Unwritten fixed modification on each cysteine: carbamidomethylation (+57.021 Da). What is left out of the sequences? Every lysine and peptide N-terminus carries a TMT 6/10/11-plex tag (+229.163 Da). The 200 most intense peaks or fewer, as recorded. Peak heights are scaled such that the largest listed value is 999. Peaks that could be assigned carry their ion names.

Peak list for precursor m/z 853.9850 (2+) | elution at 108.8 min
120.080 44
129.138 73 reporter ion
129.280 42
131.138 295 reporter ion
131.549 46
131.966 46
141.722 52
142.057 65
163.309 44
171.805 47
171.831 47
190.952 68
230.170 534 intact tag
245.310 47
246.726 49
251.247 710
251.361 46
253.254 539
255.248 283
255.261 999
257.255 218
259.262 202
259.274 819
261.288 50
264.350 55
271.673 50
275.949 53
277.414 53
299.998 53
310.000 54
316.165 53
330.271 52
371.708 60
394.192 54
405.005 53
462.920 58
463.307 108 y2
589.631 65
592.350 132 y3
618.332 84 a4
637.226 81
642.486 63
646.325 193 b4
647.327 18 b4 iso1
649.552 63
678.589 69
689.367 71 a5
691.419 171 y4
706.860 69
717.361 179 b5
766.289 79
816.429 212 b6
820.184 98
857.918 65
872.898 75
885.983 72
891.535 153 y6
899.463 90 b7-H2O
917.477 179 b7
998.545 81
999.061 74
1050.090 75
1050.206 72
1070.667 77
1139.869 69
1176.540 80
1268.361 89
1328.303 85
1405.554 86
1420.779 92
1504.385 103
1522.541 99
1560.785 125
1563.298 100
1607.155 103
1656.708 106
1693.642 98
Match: SAEEAVTVVESK
ID confidence: firm
Mods: only the fixed ones
Error: +3.0 ppm
Bonds covered: 7 of 11
Observed mass: 1705.955 Da
Order taken from the database: S1-E4, S11-K12

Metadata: The sample under study is from Mytilus galloprovincialis. Proteolytic enzyme: trypsin. Mass spectrometer: LTQ Orbitrap Elite.